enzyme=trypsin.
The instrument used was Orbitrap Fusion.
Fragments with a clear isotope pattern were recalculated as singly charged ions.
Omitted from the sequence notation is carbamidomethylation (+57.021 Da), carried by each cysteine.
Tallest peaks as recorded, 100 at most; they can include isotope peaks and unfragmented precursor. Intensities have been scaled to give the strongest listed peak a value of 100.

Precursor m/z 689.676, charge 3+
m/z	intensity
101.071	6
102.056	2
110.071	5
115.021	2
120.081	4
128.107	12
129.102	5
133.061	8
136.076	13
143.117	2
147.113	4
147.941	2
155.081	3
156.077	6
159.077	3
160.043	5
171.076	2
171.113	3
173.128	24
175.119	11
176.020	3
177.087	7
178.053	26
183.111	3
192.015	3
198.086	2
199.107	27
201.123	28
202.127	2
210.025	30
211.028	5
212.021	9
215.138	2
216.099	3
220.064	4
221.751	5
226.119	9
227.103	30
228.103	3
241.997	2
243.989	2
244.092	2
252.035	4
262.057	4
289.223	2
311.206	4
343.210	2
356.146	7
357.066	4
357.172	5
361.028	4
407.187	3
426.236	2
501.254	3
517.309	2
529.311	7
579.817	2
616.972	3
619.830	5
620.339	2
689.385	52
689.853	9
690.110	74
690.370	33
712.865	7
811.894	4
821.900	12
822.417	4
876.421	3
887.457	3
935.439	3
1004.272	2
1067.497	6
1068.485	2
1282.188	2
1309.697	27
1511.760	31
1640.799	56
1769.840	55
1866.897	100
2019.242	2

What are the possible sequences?
VTPEESDAYYQVRPLGSR (99%)

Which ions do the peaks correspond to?
101.071 [Imm-Q], 102.056 [Imm-E], 136.076 [Imm-Y], 143.117 [LG-CO internal], 171.113 [LG internal], 173.128 [a2], 175.119 [y1], 183.111 [b2-H2O], 199.107 [TP internal], 201.123 [b2], 202.127 [b2 isotope], 227.103 [PE internal], 343.210 [y6++], 356.146 [PEE internal], 529.311 [y5], 619.830 [y10++], 712.865 [y12++], 811.894 [y14-H2O++], 876.421 [y15-H2O++], 1309.697 [y11], 1511.760 [y13], 1640.799 [y14], 1769.840 [y15], 1866.897 [y16]

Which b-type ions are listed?
b2.

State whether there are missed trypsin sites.
Count: 0.

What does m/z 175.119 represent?
The identity of the m/z 175.119 peak is y1: the last residue (R), charge 1+.

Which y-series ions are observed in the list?
y1, y5, y6, y10, y11, y12, y13, y14, y15 and y16.